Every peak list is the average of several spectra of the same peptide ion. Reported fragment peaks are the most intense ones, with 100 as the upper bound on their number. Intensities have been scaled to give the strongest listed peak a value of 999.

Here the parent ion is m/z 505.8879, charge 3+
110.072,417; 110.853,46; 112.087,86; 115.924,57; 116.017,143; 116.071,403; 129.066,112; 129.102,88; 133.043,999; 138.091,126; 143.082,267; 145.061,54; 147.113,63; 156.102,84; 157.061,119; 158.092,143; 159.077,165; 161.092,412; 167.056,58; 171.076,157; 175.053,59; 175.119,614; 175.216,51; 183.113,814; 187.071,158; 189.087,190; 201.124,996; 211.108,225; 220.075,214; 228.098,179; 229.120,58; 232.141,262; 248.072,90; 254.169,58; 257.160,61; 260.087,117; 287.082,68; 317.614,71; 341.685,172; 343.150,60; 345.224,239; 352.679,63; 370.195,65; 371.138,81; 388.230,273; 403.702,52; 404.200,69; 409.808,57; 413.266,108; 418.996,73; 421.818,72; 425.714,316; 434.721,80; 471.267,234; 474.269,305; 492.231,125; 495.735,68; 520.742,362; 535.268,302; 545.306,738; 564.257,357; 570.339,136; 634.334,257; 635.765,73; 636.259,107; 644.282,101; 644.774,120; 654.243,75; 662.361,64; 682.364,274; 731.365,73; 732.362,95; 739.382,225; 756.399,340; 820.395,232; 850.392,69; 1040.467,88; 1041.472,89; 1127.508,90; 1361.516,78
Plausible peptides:
1. EVC[Carbamidomethyl]SGDT[Formyl]GHAEAVR	0.99
Mods: carbamidomethylation on C3 and formylation on T7; Calculated monoisotopic mass: 1514.6420 Da; Bond coverage: 11 of 13; Protein match: Peptide methionine sulfoxide reductase MsrA (msrA, P0A744); Stretches of unproven order: E1-V2, A12-V13
Marked peaks:
175.119	y1
345.224	y3
474.269	y4
545.306	y5
682.364	y6
341.685	y6++
739.382	y7
370.195	y7++
434.721	y8++
492.231	y9++
1040.467	y10
520.742	y10++
1127.508	y11
564.257	y11++
644.282	y12++
229.120	b2
158.092	y1-NH3
257.160	y2-NH3
425.714	y8-H2O++
635.765	y12-NH3++
211.108	b2-H2O
371.138	b3-H2O
201.124	a2
145.061	internal-SG
159.077	internal-T[Formyl]G-CO
187.071	internal-T[Formyl]G
220.075	internal-C[Carbamidomethyl]S-CO
248.072	internal-C[Carbamidomethyl]S
260.087	internal-SGD
110.072	Imm-H
112.087	Imm-R-NH3
133.043	Imm-C(cam)
636.259	y12-NH3++ 13C
644.774	y12++ 13C
1041.472	y10 13C

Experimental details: Organism of origin: Escherichia coli. Peptide fragmentation: HCD.